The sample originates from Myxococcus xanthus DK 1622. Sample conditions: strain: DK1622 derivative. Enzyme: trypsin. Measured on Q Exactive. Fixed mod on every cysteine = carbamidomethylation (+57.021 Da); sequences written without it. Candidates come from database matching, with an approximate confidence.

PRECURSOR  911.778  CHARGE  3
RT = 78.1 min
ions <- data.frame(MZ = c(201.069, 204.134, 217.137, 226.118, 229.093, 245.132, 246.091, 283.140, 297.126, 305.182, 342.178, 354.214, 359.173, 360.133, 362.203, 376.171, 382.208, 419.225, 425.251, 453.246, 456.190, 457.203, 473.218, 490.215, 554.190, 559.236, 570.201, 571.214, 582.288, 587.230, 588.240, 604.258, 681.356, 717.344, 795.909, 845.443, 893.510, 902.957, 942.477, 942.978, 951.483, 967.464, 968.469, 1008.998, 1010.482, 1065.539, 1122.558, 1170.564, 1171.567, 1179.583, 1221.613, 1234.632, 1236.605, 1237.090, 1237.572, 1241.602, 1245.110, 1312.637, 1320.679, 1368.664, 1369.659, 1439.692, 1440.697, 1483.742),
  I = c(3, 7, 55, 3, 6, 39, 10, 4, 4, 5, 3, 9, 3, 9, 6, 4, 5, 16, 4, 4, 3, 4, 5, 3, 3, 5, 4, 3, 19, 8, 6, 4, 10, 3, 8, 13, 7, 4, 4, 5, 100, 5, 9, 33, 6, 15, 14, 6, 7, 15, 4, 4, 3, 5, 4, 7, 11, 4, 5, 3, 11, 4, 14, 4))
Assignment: MLMNNLDPDVAERPEDLVVYGGTGK (prob. 0.99)
Chemical formula: C117H189N31O40S2
Calculated monoisotopic mass: 2732.3150 Da
Matched intensity: 74%
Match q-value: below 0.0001
From protein: Urocanate hydratase (hutU, Q1D4A7)
Location: 26-50
Stretches of unproven order: M1-L2, A11-R13, P14-D16, L17-V18, G24-K25
Peak annotations: 204.13 is y2 | 305.18 is y3 | 362.20 is y4 | 419.23 is y5 | 582.29 is y6 | 681.36 is y7 | 893.51 is y9 | 1234.63 is y12 | 795.91 is y15(2+) | 845.44 is y16(2+) | 902.96 is y17(2+) | 951.48 is y18(2+) | 1009.00 is y19(2+) | 1065.54 is y20(2+) | 1122.56 is y21(2+) | 1179.58 is y22(2+) | 1245.11 is y23(2+) | 245.13 is b2 | 376.17 is b3 | 490.22 is b4 | 604.26 is b5 | 717.34 is b6 | 942.48 is y18-18(2+) | 942.98 is y18-17(2+) | 587.23 is b5-17 | 217.14 is a2 | 229.09 is NN internal | 246.09 is MN internal | 342.18 is NNL internal | 359.17 is LMN internal | 360.13 is MNN internal | 457.20 is NNLD internal | 473.22 is LMNN internal
Likely also present: GPAGVAGAATTPEWGFGFK [z=2] - 226.12 is b3 | 283.14 is b4 | 382.21 is b5 | 453.25 is b6 | 967.46 is y8 | 1368.66 is y13 | 1439.69 is y14